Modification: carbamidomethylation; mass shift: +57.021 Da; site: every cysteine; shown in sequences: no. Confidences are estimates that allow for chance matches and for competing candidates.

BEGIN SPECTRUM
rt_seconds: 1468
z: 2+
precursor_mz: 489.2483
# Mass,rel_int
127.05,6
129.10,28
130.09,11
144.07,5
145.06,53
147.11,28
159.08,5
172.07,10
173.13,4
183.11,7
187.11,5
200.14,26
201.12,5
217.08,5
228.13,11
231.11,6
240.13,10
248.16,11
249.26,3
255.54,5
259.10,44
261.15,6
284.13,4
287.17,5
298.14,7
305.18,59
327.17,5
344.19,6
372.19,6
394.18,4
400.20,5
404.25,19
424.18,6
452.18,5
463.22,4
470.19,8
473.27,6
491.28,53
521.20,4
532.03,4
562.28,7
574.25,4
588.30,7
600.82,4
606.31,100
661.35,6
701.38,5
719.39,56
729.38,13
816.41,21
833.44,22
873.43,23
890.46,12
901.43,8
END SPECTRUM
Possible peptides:
1. SGNLDSVGTK, 0.99
Modifications: none
Molecular formula: C39H68N12O17
Theoretical neutral mass: 976.4825 Da
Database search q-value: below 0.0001
Organism: Trichoplusia ni
Residues the ladder does not order: none
Peaks accounted for:
147.11: y1
248.16: y2
305.18: y3
404.25: y4
491.28: y5
606.31: y6
719.39: y7
833.44: y8
890.46: y9
145.06: b2
259.10: b3
372.19: b4
574.25: b6
129.10: y1-H2O
130.09: y1-NH3
287.17: y3-H2O
473.27: y5-H2O
588.30: y6-H2O
701.38: y7-H2O
816.41: y8-NH3
873.43: y9-NH3
127.05: b2-H2O
470.19: b5-NH3
231.11: a3
344.19: a4
159.08: GT internal
172.07: GN internal
187.11: SV internal
200.14: NL-CO internal
228.13: NL internal

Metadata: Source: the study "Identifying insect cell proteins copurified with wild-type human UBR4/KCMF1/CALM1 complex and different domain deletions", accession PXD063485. Taxon: Trichoplusia ni. Recorded for this sample: strain: High Five cells; material: purified recombinant human UBR4/KCMF1/CALM1 complex with copurified insect proteins; extract: HisTrap affinity and size-exclusion purification. Digest: trypsin. MS/MS on Orbitrap Exploris 480, fragmentation by HCD.